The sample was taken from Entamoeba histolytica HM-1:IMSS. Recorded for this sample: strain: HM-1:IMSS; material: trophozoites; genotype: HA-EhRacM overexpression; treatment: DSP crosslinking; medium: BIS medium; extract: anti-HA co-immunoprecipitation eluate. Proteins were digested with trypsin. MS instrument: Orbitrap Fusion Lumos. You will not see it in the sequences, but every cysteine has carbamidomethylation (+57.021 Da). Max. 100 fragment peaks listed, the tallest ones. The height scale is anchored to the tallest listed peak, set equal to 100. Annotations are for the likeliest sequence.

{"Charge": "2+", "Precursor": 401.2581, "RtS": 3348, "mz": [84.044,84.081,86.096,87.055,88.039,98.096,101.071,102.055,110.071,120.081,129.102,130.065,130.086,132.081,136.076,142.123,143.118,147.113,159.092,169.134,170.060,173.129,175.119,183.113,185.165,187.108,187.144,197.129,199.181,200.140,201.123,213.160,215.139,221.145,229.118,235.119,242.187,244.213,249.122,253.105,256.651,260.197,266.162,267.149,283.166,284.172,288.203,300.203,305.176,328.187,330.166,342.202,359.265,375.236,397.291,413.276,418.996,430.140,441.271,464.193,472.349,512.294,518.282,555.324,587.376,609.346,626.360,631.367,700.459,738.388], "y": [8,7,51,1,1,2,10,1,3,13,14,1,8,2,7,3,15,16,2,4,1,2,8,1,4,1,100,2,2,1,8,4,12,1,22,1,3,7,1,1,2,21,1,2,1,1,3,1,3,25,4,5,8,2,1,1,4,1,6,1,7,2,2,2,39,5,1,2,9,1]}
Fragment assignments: 84.081 is imm. K-NH3, 86.096 is imm. L/I, 88.039 is imm. D, 129.102 is y1-H2O, 130.086 is y1-NH3, 147.113 is y1, 185.165 is int. IV-CO, 187.144 is a2, 197.129 is b2-H2O, 201.123 is int. LD-CO, 213.160 is int. IV, 215.139 is b2, 229.118 is int. LD, 242.187 is y2-H2O, 260.197 is y2, 328.187 is int. DIV, 330.166 is b3, 342.202 is int. LDI, 359.265 is y3, 441.271 is int. LDIV, 472.349 is y4, 587.376 is y5, 700.459 is y6
Match: TLDIVIK
Match confidence: confident, 99%
Intensity explained: 73%
From protein: Acetyl-CoA synthetase, putative (EHI_178960, C4LUV9)
Protein positions: 362-368
Species: Entamoeba histolytica
Residues whose order the peaks leave open: none